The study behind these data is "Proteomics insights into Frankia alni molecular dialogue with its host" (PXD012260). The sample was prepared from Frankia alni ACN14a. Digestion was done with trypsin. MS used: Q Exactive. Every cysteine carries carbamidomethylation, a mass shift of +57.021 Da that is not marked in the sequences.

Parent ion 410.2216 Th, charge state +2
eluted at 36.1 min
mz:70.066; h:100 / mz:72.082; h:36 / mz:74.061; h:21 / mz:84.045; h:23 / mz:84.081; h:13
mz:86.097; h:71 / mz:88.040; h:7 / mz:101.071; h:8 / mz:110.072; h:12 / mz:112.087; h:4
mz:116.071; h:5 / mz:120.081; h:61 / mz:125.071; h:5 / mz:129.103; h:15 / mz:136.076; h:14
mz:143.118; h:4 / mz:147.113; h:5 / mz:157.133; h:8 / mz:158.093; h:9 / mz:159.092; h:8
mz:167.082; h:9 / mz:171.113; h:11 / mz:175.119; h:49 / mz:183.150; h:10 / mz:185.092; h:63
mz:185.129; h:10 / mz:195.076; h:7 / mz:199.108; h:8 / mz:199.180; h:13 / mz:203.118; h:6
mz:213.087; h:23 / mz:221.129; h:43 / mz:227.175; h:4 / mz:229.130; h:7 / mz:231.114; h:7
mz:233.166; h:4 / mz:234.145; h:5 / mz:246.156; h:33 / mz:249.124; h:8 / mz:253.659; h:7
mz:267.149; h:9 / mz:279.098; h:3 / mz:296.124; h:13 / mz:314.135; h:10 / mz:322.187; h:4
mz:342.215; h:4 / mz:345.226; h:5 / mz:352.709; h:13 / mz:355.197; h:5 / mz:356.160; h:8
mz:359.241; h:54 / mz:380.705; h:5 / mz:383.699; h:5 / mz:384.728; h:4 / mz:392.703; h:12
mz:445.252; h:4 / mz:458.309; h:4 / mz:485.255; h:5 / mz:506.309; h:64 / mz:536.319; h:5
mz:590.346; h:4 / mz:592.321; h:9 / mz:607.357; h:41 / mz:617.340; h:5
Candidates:
* DPTFLAR | 99%
Modified residues: none; Formula: C37H58N10O11; Calculated mass: 818.4287 Da; Mass error: -0.0 ppm; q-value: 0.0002; Measured neutral mass: 818.429 Da; Stretches of unproven order: none
Fragment matches: [(70.066, "imm(P)"), (86.097, "imm(L/I)"), (506.309, "y4"), (185.092, "a2"), (120.081, "imm(F)"), (359.241, "y3"), (175.119, "y1"), (221.129, "int. TF-CO"), (607.357, "y5"), (246.156, "y2"), (213.087, "b2"), (74.061, "imm(T)"), (296.124, "b3-H2O"), (352.709, "y6(2+)"), (171.113, "int. PT-CO"), (314.135, "b3"), (185.129, "int. LA"), (158.093, "y1-NH3"), (249.124, "int. TF"), (199.108, "int. PT"), (157.133, "int. LA-CO"), (195.076, "b2-H2O"), (253.659, "y4(2+)"), (229.130, "y2-NH3"), (88.040, "a1"), (231.114, "int. TF-H2O"), (342.215, "y3-NH3"), (112.087, "imm(R-NH3)")]